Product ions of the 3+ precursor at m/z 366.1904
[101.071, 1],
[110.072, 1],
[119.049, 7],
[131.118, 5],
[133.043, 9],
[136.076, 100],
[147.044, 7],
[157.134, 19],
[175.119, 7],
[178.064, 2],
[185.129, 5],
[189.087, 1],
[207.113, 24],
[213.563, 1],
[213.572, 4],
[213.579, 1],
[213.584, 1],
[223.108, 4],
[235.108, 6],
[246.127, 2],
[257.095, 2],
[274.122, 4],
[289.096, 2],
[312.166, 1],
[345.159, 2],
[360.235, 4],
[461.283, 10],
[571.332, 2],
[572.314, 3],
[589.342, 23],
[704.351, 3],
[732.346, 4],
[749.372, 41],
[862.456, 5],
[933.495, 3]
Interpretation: YALC[+57.0215]QTK[+57.0215]R (probable)
PTMs: carbamidomethylation on C4 and carbamidomethylation on K7
Molecular formula: C46H77N15O14S
Precursor error: -0.1 ppm
Cleavages seen: 7 of 7
Order taken from the database: none
What each peak is: 175.119 (y1) | 360.235 (y2) | 461.283 (y3) | 589.342 (y4) | 749.372 (y5) | 862.456 (y6) | 933.495 (y7) | 235.108 (b2) | 571.332 (y4-18) | 572.314 (y4-17) | 732.346 (y5-17) | 207.113 (a2) | 157.134 (int. AL-28) | 185.129 (int. AL) | 246.127 (int. LC[+57.0215]-28) | 274.122 (int. LC[+57.0215]) | 289.096 (int. C[+57.0215]Q) | 345.159 (int. ALC[+57.0215]) | 101.071 (Imm-Q) | 133.043 (Imm-C(cam)) | 136.076 (Imm-Y)

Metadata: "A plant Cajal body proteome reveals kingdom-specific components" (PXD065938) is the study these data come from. The sample comes from Nicotiana benthamiana. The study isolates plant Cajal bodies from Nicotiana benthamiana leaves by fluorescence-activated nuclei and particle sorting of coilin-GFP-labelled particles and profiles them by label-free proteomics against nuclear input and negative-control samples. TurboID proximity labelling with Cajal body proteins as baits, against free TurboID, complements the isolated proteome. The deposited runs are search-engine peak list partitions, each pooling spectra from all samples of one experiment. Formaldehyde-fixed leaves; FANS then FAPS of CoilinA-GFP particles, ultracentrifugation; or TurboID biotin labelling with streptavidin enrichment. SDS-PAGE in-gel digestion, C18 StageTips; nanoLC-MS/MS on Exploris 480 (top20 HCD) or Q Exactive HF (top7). The sample was digested using trypsin. Processing: isotope clusters collapsed and converted to charge 1; other peaks left as measured.